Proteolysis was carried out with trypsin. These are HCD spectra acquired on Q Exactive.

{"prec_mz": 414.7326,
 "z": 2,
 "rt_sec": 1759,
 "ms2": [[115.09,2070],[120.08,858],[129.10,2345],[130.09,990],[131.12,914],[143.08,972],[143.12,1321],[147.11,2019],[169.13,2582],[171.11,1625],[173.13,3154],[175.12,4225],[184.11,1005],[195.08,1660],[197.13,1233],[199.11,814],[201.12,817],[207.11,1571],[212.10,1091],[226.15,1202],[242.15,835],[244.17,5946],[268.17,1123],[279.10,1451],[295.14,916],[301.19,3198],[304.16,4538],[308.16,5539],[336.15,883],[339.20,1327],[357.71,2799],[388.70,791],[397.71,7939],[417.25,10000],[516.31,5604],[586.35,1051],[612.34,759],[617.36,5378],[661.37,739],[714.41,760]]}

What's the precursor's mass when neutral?
827.451 Da, where the mass equals 2 times (m/z − 1.00728).

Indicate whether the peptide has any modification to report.
No reportable modification.

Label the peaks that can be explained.
147.11 -> y1; 301.19 -> y3; 516.31 -> y5; 617.36 -> y6; 357.71 -> y7++; 212.10 -> b2; 129.10 -> y1-H2O; 130.09 -> y1-NH3; 195.08 -> b2-NH3; 295.14 -> b3-H2O; 304.16 -> b6-H2O++; 184.11 -> a2

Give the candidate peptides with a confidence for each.
NPTSKPGK
Estimated confidence: confident